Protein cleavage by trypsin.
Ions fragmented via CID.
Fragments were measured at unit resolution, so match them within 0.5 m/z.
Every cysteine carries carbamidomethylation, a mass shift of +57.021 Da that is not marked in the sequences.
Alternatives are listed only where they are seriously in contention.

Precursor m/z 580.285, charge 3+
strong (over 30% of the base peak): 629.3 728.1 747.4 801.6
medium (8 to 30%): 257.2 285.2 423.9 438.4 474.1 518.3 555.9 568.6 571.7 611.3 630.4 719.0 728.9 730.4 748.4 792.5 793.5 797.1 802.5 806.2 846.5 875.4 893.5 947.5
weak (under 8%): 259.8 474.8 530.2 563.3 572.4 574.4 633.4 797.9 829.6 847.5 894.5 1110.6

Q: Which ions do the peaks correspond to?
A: 728.1 = y_13++, 801.6 = y_14++, 629.3 = b_6, 747.4 = y_6, 797.1 = b_14++, 792.5 = b_7 or y_14-H2O++, 555.9 = y_9++, 748.4 = y_6 isotope, 285.2 = b_2, 630.4 = b_6 isotope, 474.1 = y_8++, 846.5 = y_7, 730.4 = y_6-NH3 or b_13-H2O++, 875.4 = b_8-H2O, 947.5 = y_8, 518.3 = y_4, 438.4 = b_8-H2O++, 611.3 = b_11++ or b_6-H2O, 257.2 = a_2, 423.9 = y_7++, 719.0 = y_13-H2O++, 893.5 = b_8, 847.5 = y_7 isotope, 1110.6 = y_9, 530.2 = b_5, 633.4 = y_5, 259.8 = y_4++, 574.4 = prec-H2O+++

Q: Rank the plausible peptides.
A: HFGSTVYTVNDKQDK
Confidence in the match: high, 99%

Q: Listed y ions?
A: y4, y5, y6, y7, y8, y9, y13 and y14.

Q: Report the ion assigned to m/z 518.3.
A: Identity of m/z 518.3: y_4 - the last 4 residues (KQDK), charge 1+.